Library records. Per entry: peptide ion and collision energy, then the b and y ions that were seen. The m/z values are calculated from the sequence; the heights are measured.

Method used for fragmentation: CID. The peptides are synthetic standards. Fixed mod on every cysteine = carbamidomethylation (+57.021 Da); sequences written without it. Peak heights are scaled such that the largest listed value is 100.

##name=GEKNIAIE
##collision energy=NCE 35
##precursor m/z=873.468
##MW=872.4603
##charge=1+
peak 429.21 5 <b4>
peak 542.29 26 <b5>
peak 559.31 1 <y5>
peak 613.33 30 <b6>
peak 687.40 8 <y6>
peak 726.41 100 <b7>
//

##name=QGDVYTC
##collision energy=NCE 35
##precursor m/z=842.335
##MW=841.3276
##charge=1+
peak 280.10 36 <y2>
peak 301.11 15 <b3>
peak 400.18 33 <b4>
peak 443.16 79 <y3>
peak 542.23 15 <y4>
peak 563.25 87 <b5>
peak 657.25 11 <y5>
peak 664.29 100 <b6>
peak 714.28 1 <y6>
//

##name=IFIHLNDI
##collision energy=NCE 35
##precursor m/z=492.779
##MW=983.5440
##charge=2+
peak 247.13 27 <y2>
peak 261.16 48 <b2>
peak 312.70 3 <b5^2>
peak 361.17 15 <y3>
peak 362.70 9 <y6^2>
peak 369.72 5 <b6^2>
peak 374.24 6 <b3>
peak 427.23 92 <b7^2>
peak 436.24 15 <y7^2>
peak 474.26 58 <y4>
peak 511.30 23 <b4>
peak 611.31 14 <y5>
peak 624.39 12 <b5>
peak 724.40 100 <y6>
peak 738.43 44 <b6>
peak 853.46 73 <b7>
peak 871.47 21 <y7>
//

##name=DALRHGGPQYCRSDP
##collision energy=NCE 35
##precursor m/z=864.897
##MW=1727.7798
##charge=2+
peak 706.34 1 <b12^2>
peak 749.85 13 <b13^2>
peak 771.87 2 <y13^2>
peak 797.32 1 <y6>
peak 807.38 100 <y14^2>
peak 1273.54 2 <y11>
//

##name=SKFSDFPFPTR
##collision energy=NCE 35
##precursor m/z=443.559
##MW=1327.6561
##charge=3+
peak 175.12 1 <y1>
peak 187.11 5 <y3^2>
peak 216.13 3 <b2>
peak 276.17 1 <y2>
peak 309.17 100 <y5^2>
peak 356.67 26 <b6^2>
peak 373.22 78 <y3>
peak 382.71 8 <y6^2>
peak 405.20 35 <b7^2>
peak 478.73 47 <b8^2>
peak 520.29 21 <y4>
peak 527.26 1 <b9^2>
peak 557.27 6 <y9^2>
peak 565.26 7 <b5>
peak 617.34 32 <y5>
peak 712.33 42 <b6>
peak 956.45 2 <b8>
//

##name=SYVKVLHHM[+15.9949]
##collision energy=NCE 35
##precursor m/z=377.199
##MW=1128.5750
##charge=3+
peak 166.05 3 <y1>
peak 251.10 9 <b2>
peak 303.11 2 <y2>
peak 326.67 2 <y5^2>
peak 350.17 3 <b3>
peak 390.71 5 <y6^2>
peak 440.17 100 <y3>
peak 482.77 8 <b8^2>
peak 521.78 6 <y8^2>
peak 553.26 2 <y4>
peak 577.33 2 <b5>
peak 652.32 4 <y5>
//

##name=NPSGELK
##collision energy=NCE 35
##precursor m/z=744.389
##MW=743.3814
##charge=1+
peak 212.10 3 <b2>
peak 260.20 13 <y2>
peak 299.14 5 <b3>
peak 356.16 6 <b4>
peak 389.24 5 <y3>
peak 446.26 62 <y4>
peak 485.20 84 <b5>
peak 533.29 82 <y5>
peak 598.28 100 <b6>
peak 630.35 95 <y6>
//

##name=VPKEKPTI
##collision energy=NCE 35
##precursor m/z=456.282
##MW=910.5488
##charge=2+
peak 197.13 3 <b2>
peak 325.22 2 <b3>
peak 330.20 5 <y3>
peak 358.22 32 <y6^2>
peak 390.73 6 <b7^2>
peak 406.75 100 <y7^2>
peak 582.36 3 <b5>
peak 587.34 7 <y5>
peak 715.43 14 <y6>
peak 812.49 6 <y7>
//

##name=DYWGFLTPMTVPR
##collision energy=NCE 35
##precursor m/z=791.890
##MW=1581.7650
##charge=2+
peak 272.17 14 <y2>
peak 350.69 1 <y6^2>
peak 371.24 7 <y3>
peak 465.18 5 <b3>
peak 472.29 3 <y4>
peak 522.20 10 <b4>
peak 603.33 2 <y5>
peak 652.84 30 <y11^2>
peak 669.27 25 <b5>
peak 700.38 100 <y6>
peak 782.35 75 <b6>
peak 801.43 72 <y7>
peak 883.40 63 <b7>
peak 914.51 46 <y8>
peak 1061.58 13 <y9>
peak 1111.49 3 <b9>
peak 1118.60 21 <y10>
peak 1212.54 8 <b10>
peak 1304.68 1 <y11>
peak 1311.61 25 <b11>
//